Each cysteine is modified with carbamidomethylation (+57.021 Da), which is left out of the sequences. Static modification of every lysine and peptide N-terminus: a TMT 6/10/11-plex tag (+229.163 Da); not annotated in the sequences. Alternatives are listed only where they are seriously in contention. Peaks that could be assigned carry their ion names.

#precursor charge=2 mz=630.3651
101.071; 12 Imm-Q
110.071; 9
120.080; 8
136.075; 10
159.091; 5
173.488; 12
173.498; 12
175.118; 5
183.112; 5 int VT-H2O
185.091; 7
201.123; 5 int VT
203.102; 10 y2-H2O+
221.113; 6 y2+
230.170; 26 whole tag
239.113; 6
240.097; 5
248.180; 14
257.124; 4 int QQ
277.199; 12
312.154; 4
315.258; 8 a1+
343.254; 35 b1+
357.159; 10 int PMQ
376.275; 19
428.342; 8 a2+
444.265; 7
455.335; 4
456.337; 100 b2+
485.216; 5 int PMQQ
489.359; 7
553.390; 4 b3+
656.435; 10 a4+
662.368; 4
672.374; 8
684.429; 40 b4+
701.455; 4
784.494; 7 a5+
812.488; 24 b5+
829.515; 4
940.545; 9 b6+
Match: LIPMQQVTT, probability 0.99
Mods: only the fixed ones | Theoretical neutral mass: 1258.7158 Da | Intensity explained: 66% | Measured neutral mass: 1258.716 Da | Residues the ladder does not order: none

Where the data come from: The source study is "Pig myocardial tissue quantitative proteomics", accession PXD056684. The sample material stems from Sus scrofa domesticus. Conditions of this sample: strain: Large White; material: myocardial tissue. The proteins had been digested by trypsin. Instrument used: Orbitrap Fusion. Fragmentation used: HCD.